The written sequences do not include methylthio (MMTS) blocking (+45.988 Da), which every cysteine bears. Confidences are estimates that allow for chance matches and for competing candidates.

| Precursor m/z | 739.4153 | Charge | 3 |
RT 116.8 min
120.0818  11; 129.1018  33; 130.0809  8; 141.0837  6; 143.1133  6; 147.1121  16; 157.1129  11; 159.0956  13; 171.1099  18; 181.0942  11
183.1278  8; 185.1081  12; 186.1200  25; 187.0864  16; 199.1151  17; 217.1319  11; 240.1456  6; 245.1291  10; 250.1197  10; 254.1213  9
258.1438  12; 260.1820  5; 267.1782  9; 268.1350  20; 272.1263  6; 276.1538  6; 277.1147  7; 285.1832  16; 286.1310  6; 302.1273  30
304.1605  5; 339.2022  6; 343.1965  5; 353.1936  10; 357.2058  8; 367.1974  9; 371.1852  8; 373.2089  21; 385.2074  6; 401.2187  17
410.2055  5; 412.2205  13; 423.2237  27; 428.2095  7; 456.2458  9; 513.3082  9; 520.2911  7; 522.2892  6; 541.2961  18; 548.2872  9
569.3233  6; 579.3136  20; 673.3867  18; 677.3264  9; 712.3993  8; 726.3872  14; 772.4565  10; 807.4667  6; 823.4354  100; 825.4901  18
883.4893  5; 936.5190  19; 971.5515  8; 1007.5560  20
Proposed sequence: GKVPSSVGIPTSVALPFGVFEK (prob. 99%)
Calculated monoisotopic mass: 2215.2253 Da
Backbone bonds with an ion: 11 of 21
Precursor neutral mass: 2215.224 Da
Explained peaks: 120.0818 F immonium, 129.1018 y1-H2O+, 147.1121 y1+, 258.1438 y2-H2O+, 267.1782 b3-H2O+, 272.1263 internal PSS, 276.1538 y2+, 385.2074 internal PTSV, 401.2187 internal PFGV, 412.2205 y7++, 423.2237 y3+, 456.2458 internal PTSVA, 522.2892 y4+, 541.2961 internal PSSVGI, 548.2872 internal PFGVF, 579.3136 y5+, 677.3264 internal PFGVFE, 712.3993 b8+, 726.3872 y6+, 807.4667 b9-H2O+, 823.4354 y7+, 825.4901 b9+, 936.5190 y8+, 1007.5560 y9+

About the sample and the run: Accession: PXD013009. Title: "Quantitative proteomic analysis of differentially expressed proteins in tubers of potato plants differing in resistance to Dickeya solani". The analysed material came from Solanum tuberosum. Sample details: material: tuber tissue. Protein digestion was performed with trypsin. Run on Q Exactive.